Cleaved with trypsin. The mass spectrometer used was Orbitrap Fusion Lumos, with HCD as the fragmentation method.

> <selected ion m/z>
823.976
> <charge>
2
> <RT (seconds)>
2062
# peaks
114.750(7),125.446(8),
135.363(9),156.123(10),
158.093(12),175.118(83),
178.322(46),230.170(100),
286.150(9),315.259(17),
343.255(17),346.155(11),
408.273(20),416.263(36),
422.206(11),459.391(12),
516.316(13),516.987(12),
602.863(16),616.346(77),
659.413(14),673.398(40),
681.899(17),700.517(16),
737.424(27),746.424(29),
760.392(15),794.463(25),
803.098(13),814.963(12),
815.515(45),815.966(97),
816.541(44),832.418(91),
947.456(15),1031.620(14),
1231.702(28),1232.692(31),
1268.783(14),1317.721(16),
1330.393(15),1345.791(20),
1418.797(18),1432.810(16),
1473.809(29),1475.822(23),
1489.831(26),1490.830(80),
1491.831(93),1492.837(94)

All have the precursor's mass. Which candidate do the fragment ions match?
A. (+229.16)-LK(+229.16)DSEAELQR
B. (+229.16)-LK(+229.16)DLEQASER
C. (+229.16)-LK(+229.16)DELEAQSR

A, i.e. (+229.16)-LK(+229.16)DSEAELQR.

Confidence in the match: 0.99
Ion assignments:
158.09	y1-NH3
175.12	y1
230.17	intact tag
286.15	y2-NH3
315.26	a1
343.26	b1
416.26	y3
516.32	b5²⁺
616.35	y5
700.52	b2
814.96	precursor-H2O²⁺
832.42	y7
947.46	y8
1031.62	b5
1231.70	b7